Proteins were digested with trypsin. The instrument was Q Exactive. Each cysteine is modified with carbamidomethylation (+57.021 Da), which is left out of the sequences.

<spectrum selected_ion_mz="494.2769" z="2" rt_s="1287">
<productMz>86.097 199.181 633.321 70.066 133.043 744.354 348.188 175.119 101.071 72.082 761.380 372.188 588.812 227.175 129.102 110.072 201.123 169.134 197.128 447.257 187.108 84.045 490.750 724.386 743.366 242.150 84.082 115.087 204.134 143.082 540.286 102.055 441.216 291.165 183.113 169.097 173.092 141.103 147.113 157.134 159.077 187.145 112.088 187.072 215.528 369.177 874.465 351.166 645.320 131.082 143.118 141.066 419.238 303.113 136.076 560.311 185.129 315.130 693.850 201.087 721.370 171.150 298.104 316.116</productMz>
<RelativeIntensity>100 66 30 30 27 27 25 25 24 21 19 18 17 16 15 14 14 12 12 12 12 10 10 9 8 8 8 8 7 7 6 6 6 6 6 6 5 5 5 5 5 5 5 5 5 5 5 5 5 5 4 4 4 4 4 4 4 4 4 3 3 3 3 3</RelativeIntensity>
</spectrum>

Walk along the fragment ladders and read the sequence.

Precursor m/z 494.2769 at 2+ works out to 986.539 Da neutral mass.

The y ladder begins at 19.018 (water plus a proton) and is read from the C-terminus:
y1 147.113: +128.095 = K
y2 204.134: +57.021 = G
y3 291.165: +87.031 = S
y4 348.188: +57.023 = G
y5 447.257: +99.069 = V
y ion 633.321: +186.064 = a gap consistent with W, or A + D, or E + G
y ion 761.380: +128.059 = Q
y ion 874.465: +113.085 = L/I
Intact peptide (MH+) less the final y ion: 113.08 = L/I

Putting the steps together: LLQ[186.064]VGSGK. This is not a full sequence. L = Leu or Ile.

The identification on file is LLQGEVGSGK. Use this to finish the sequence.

186.064 = GE (calculated 186.064)
Its calculated mass is 986.540 Da, and the precursor gives 986.539.

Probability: 99%
Fragment assignments:
72.082	Imm-V
84.045	Imm-E-H2O
84.082	Imm-K-NH3
86.097	Imm-L/I
101.071	Imm-Q
102.055	Imm-E
129.102	y1-H2O+
147.113	y1+
159.077	internal GE-CO
187.072	internal GE
187.108	y2-NH3+
199.181	a2+
204.134	y2+
227.175	b2+
242.150	internal LQ
291.165	y3+
315.130	internal QGE
348.188	y4+
372.188	y8-H2O++
447.257	y5+
633.321	y7+
743.366	y8-H2O+
744.354	y8-NH3+
761.380	y8+
874.465	y9+